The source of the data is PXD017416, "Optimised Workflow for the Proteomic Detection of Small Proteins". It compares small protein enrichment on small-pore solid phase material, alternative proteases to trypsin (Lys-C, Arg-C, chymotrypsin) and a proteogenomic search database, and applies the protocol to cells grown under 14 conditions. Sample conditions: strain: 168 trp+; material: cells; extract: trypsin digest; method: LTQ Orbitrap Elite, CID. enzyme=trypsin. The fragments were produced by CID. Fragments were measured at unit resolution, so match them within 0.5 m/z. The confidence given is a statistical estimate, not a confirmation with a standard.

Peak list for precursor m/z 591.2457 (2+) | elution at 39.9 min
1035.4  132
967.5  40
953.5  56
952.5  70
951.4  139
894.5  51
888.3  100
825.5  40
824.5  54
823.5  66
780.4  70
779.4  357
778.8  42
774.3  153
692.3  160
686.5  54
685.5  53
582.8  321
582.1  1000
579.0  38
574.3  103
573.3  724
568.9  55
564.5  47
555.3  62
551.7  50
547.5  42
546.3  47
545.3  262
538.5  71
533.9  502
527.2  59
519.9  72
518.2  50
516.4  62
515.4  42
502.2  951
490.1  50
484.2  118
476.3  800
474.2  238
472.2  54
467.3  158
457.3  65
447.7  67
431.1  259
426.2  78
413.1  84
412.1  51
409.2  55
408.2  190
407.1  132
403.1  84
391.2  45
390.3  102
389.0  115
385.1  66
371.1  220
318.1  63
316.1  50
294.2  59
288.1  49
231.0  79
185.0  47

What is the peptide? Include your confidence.
DDGDSFHNFK (firm, 99%)

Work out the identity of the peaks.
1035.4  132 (b9)
967.5  40 (?)
953.5  56 (?)
952.5  70 (y8+i)
951.4  139 (y8)
894.5  51 (y7)
888.3  100 (b8)
825.5  40 (?)
824.5  54 (?)
823.5  66 (?)
780.4  70 (y6+i)
779.4  357 (y6)
778.8  42 (?)
774.3  153 (b7)
692.3  160 (y5)
686.5  54 (?)
685.5  53 (?)
582.8  321 (?)
582.1  1000 (p-18(2+))
579.0  38 (?)
574.3  103 (?)
573.3  724 (?)
568.9  55 (?)
564.5  47 (?)
555.3  62 (?)
551.7  50 (?)
547.5  42 (?)
546.3  47 (y4+i)
545.3  262 (y4)
538.5  71 (?)
533.9  502 (y9(2+))
527.2  59 (y4-18)
519.9  72 (?)
518.2  50 (?)
516.4  62 (?)
515.4  42 (?)
502.2  951 (?)
490.1  50 (b5)
484.2  118 (?)
476.3  800 (y8(2+))
474.2  238 (?)
472.2  54 (b5-18)
467.3  158 (y8-18(2+))
457.3  65 (?)
447.7  67 (y7(2+))
431.1  259 (?)
426.2  78 (?)
413.1  84 (?)
412.1  51 (?)
409.2  55 (y3+i)
408.2  190 (y3)
407.1  132 (?)
403.1  84 (b4)
391.2  45 (?)
390.3  102 (?)
389.0  115 (?)
385.1  66 (b4-18)
371.1  220 (?)
318.1  63 (?)
316.1  50 (?)
294.2  59 (y2)
288.1  49 (b3)
231.0  79 (b2)
185.0  47 (?)

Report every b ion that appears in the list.
b2, b3, b4, b5, b7, b8 and b9.

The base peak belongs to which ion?
The m/z 582.1 peak is p-18(2+), meaning the whole peptide after loss of water.